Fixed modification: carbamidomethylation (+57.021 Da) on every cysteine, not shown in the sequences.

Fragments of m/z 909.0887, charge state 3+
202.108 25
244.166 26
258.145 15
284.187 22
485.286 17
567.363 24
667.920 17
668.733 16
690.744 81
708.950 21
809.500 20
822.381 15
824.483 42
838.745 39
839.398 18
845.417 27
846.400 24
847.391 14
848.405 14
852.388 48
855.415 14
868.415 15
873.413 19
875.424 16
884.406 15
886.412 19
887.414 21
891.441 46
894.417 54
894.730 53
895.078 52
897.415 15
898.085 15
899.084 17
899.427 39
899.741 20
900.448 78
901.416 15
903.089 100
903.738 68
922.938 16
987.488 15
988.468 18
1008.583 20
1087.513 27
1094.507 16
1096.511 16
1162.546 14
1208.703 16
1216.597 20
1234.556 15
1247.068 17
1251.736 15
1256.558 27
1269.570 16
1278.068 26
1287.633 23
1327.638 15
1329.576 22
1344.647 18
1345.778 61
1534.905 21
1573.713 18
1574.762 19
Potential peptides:
1) AVSGGYSCVTMGGDHSLAIGTIIGHAR and a calcium ion in place of two protons (+37.947 Da), position not fixed by the fragments: 0.40
Annotation: 258.15 b3; 824.48 y8; 852.39 y25 3+; 903.09 precursor-H2O 3+; 922.94 y18 2+; 1008.58 y10; 1087.51 y21-NH3 2+; 1208.70 y12; 1234.56 y24 2+; 1269.57 y25-NH3 2+; 1278.07 y25 2+; 1345.78 y13

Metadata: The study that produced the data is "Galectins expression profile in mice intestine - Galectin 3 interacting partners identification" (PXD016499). Sample organism: Mus musculus. Jejunum enterocyte lysates (Triton X-100/NP40); lactose-agarose pull-down with on-bead trypsin/LysC digestion, or Gal3-His Ni-NTA pull-down, SDS-PAGE band, in-gel digestion, StageTip desalting; nanoLC-MS/MS on Q Exactive HF-X or Orbitrap Fusion. Conditions of this sample: strain: C57BL/6; material: jejunum enterocytes. The peptides result from digestion with trypsin. Which fragmentation method? HCD.